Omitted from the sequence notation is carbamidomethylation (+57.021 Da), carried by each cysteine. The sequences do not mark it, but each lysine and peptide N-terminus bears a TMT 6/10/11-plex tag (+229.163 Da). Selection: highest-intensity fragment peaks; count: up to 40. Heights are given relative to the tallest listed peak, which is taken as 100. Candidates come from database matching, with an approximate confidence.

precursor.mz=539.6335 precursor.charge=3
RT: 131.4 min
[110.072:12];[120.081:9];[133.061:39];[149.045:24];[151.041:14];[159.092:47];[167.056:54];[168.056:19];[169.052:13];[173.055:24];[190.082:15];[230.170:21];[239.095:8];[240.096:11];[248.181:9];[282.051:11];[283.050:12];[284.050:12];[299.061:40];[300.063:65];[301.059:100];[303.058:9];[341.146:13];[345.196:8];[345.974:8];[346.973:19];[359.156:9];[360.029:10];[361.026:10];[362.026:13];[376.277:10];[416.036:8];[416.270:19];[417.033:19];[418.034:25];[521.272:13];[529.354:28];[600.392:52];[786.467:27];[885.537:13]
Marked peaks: 600.39 b4; 159.09 imm. W; 133.06 y1; 529.35 b3; 786.47 b5; 173.06 y2-NH3; 230.17 intact tag; 416.27 b2; 190.08 y2; 885.54 b6; 341.15 int(QET-H2O); 359.16 int(QET)
Possible sequences:
* SVLAWVQETIAGN, confident
Modified residues: only the fixed ones | Monoisotopic mass: 1615.8773 Da | Precursor mass error: +0.9 ppm | Explained intensity: 35% | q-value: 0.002 | Residues the ladder does not order: S1-V2, Q7-A11

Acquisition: The specimen is from Canis lupus familiaris. The peptides come from proteins digested with trypsin. The peptides were measured on Q Exactive Plus.